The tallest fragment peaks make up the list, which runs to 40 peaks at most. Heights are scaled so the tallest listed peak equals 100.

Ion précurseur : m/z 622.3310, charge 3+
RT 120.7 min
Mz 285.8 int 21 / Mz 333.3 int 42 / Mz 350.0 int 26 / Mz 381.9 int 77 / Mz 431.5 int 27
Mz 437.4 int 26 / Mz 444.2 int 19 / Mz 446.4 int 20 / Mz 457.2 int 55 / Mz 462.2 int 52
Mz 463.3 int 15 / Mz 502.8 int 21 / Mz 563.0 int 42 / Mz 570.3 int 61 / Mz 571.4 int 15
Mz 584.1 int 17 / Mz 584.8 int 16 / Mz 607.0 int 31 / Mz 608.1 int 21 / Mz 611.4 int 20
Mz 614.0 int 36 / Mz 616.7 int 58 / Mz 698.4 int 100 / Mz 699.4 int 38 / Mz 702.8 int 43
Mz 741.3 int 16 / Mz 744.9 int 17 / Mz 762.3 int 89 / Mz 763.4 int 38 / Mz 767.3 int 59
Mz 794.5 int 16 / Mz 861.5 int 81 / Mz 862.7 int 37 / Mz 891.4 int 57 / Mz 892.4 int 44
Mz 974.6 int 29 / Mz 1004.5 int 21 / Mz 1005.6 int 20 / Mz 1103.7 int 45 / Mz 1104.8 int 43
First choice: [TMT6plex]-NIIQYLEHYETGR (99%)
PTMs: a TMT 6/10/11-plex tag on the N-terminus; Elemental formula: C81[13C]4H130N21[15N]O25; Calculated monoisotopic mass: 1863.9682 Da; Mass error: +1.6 ppm; Intensity explained: 73%; Protein: CBL-interacting serine/threonine-protein kinase 15 (PAPYR_2777, A0ABQ8UP48); Position in protein: 87-99; Protein's organism: Paratrimastix pyriformis
Fragment ions:
mz,ion
285.8,b3++
333.3,y3+
381.9,y6++
437.4,y7-H2O++
444.2,y4-H2O+
446.4,y7++
457.2,b2+
462.2,y4+
463.3,y4+ isotope
502.8,y8++
570.3,b3+
571.4,b3+ isotope
584.1,y9++
616.7,prec-H2O+++
698.4,b4+
699.4,b4+ isotope
702.8,b9++
762.3,y6+
763.4,y6+ isotope
767.3,b10++
861.5,b5+
891.4,y7+
974.6,b6+
1004.5,y8+
1103.7,b7+

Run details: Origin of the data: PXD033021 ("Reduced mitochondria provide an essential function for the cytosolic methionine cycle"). Material from Paratrimastix pyriformis was analysed. The digestion used trypsin. Instrument: Orbitrap Fusion; fragmentation: CID. Low-resolution MS/MS; allow 0.5 m/z on fragment masses.